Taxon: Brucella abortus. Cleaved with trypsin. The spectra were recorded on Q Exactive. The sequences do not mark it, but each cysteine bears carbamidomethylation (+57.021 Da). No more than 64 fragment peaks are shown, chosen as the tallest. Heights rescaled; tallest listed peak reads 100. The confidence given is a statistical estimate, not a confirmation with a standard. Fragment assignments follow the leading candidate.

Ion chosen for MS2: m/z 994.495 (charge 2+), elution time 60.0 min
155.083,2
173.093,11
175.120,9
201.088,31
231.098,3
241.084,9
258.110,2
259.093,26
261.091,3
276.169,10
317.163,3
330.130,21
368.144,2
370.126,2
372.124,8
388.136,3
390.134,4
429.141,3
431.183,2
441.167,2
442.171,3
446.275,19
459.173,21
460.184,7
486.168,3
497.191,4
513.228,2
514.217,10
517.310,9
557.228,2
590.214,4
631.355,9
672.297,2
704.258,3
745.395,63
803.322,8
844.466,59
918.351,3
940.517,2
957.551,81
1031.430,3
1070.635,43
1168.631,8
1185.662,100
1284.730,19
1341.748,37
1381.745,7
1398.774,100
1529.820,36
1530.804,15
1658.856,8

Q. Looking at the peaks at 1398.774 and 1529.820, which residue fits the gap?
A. A difference of 131.046 is observed; it matches methionine (M), residue mass 131.040.

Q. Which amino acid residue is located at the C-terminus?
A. Residue: arginine (R).

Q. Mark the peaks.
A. y1 +R = 175.120, y2 +T = 276.169, y4 +GI = 446.275, y5 +A = 517.310, y6 +N = 631.355, y7 +N = 745.395, y8 +V = 844.466, y9 +L = 957.551, y10 +I = 1070.635, y11 +D = 1185.662, y12 +V = 1284.730, y13 +G = 1341.748, y14 +G = 1398.774, y15 +M = 1529.820, y16 +E = 1658.856, b2 +AE = 201.088, b3 +E = 330.130, b4 +E = 459.173, b5 +M = 590.214, b7 +GG = 704.258, b8 +V = 803.322, b9 +D = 918.351, b10 +I = 1031.430, y9-NH3 = 940.517, y11-NH3 = 1168.631, y14-NH3 = 1381.745, b4-H2O = 441.167, a2 = 173.093, internal-EE-CO = 231.098, internal-EE-H2O = 241.084, internal-EE = 259.093, internal-EM = 261.091, internal-EEE-H2O = 370.126, internal-EEM-H2O = 372.124, internal-EEE = 388.136, internal-EEM = 390.134

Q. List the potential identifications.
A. AEEEMGGVDILVNNAGITR (99%)

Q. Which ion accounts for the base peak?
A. The peak at m/z 1185.662 comes from y11, that is, the last 11 residues (DILVNNAGITR), charge 1+.

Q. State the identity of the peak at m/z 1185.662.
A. The ion at m/z 1185.662 is y11, corresponding to the last 11 residues (DILVNNAGITR), charge 1+.

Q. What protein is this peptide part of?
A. 3-oxoacyl-[acyl-carrier-protein] reductase (fabG, Q57EQ9), residues 74 to 92.

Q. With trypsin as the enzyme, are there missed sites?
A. Missed cleavages: none.